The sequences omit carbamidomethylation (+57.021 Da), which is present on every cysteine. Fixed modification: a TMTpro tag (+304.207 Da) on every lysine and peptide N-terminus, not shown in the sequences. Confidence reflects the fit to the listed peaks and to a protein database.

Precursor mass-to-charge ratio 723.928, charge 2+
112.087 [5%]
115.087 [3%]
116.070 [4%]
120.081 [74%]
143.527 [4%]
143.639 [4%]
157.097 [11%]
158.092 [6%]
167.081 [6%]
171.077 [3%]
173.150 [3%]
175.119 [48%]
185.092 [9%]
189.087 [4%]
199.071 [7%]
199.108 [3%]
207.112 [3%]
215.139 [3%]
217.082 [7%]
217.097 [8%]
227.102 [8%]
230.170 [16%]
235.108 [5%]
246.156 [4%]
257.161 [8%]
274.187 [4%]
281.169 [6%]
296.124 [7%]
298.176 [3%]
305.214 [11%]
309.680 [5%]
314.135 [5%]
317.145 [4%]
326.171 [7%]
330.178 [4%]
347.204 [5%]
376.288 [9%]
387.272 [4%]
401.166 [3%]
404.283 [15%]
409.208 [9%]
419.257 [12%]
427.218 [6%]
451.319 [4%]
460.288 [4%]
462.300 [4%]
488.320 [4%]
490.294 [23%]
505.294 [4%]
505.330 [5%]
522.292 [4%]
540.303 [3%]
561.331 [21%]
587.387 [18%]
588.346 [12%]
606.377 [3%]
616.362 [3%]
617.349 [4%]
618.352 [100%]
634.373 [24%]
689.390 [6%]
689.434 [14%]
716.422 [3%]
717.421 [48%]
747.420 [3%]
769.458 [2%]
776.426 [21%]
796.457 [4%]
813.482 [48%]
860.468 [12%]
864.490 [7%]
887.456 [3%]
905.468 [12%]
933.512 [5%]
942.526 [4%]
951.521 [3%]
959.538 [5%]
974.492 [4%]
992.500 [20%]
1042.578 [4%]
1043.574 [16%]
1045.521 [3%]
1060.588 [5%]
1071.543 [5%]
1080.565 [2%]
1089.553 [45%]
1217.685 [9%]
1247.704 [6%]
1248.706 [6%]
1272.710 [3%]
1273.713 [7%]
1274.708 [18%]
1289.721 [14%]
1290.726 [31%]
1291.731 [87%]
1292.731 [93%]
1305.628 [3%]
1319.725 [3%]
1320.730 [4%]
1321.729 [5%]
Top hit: VTEPEVTIVR
ID confidence: 0.99
Mods: only the fixed ones | Chemical formula: C58[13C]7H112N14[15N]2O20 | Explained intensity: 24% | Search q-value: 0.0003 | Protein's organism: Homo sapiens | Observed mass: 1445.841 Da
Ion assignments: imm R-NH3 at 112.087; y(1)-NH3 at 158.092; y(1) at 175.119; y(2)-NH3 at 257.161; y(2) at 274.187; whole tag at 305.214; internal PEV at 326.171; a(1) at 376.288; y(3) at 387.272; b(1) at 404.283; internal PEVT at 427.218; y(4) at 488.320; b(2) at 505.330; y(9)^2 at 522.292; internal PEVTI at 540.303; y(5) at 587.387; a(3) at 606.377; b(3)-H2O at 616.362; b(3) at 634.373; y(7)-NH3 at 796.457; y(7) at 813.482; b(5) at 860.468; y(8) at 942.526; b(6) at 959.538; b(7)-H2O at 1042.578; y(9) at 1043.574; b(7) at 1060.588
Apparently also in the isolation window: NAAGVFSEPSESTGAITAR, charge 3, m/z 723.71; its peaks: y(2) at 246.156; y(3) at 347.204; y(4) at 460.288; b(2) at 490.294; b(3) at 561.331; y(6) at 588.346; b(4) at 618.352; y(7) at 689.390; b(5) at 717.421; y(8) at 776.426; b(6) at 864.490; y(9) at 905.468; b(7) at 951.521; y(10) at 992.500; b(8) at 1080.565; y(11) at 1089.553; y(13) at 1305.628

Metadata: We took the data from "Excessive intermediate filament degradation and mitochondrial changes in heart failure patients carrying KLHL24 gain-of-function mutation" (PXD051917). Organism(s): Homo sapiens. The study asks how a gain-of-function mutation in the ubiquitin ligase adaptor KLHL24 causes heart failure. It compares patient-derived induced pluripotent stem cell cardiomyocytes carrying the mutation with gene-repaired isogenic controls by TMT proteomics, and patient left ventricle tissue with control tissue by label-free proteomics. Proteolytic enzyme: trypsin. Mass spectrometer Orbitrap Exploris 480, fragmentation HCD.